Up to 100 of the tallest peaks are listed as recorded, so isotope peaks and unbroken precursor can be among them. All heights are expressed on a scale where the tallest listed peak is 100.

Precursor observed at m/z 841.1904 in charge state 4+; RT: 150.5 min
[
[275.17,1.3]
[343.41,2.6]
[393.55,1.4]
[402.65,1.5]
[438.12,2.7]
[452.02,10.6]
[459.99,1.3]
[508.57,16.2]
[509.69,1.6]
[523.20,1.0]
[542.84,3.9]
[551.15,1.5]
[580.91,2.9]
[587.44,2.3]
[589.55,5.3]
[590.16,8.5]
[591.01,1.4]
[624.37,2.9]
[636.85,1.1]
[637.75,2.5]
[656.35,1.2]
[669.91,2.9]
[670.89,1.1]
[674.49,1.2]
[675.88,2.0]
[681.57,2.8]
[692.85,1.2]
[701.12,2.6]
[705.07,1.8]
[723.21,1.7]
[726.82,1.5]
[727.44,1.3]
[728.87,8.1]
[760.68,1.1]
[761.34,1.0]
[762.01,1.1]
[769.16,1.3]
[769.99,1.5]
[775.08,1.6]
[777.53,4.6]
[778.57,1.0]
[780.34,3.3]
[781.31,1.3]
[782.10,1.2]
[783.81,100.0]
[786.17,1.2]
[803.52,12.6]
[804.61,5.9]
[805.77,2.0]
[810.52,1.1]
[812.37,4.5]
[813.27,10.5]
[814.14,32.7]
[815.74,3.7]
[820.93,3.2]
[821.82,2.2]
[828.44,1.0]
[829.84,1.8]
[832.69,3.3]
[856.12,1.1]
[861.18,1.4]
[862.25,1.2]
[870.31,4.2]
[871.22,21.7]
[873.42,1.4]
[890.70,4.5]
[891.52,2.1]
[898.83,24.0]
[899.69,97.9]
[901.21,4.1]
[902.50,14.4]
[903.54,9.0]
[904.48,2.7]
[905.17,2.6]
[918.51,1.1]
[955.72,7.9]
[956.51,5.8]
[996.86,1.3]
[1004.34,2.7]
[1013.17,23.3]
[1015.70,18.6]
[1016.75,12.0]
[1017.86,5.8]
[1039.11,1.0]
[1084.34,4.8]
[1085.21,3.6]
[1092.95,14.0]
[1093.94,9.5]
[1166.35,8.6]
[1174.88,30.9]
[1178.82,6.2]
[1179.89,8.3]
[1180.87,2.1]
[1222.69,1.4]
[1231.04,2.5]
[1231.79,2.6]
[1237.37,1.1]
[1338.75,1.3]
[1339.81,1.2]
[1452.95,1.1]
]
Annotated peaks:
780.34,y6
701.12,y11^2+
813.27,y13^2+
542.84,y13^3+
898.83,y15^2+
955.72,y16^2+
1092.95,y18^2+
728.87,y18^3+
820.93,y20^3+
343.41,b1
587.44,b3
803.52,b5
902.50,b6
452.02,b6^2+
1015.70,b7
508.57,b7^2+
1178.82,b8
590.16,b8^2+
781.31,y6 M+1
804.61,b5 M+1
903.54,b6 M+1
1016.75,b7 M+1
Plausible peptides:
1. (+229.16)-LPFSEVIYC(+57.02)NIGNPQQLNQHPITFFR (very high, 99%)
Molecular formula: C152[13C]4H234N39[15N]O41S | Calculated mass: 3360.7280 Da | Matched intensity: 29% | Cleavages seen: 11 of 25 | Protein match: Alanine transaminase (PAPYR_3344, A0ABQ8UMD4) | Residues: 44-69 | Protein's organism: Paratrimastix pyriformis | Residues the ladder does not order: P2-F3, S4-E5, C9-N10, G12-N13, P14-Q15, Q16-H20, P21-R26

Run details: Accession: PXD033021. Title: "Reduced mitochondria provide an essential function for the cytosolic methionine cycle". Taxonomy: Paratrimastix pyriformis. Conditions of this sample: material: cells; tmt channels: differential centrifugation subcellular fractions (LOPIT). Protease: trypsin. Acquired on Orbitrap Fusion with CID. Fragment m/z values are accurate only to about 0.5.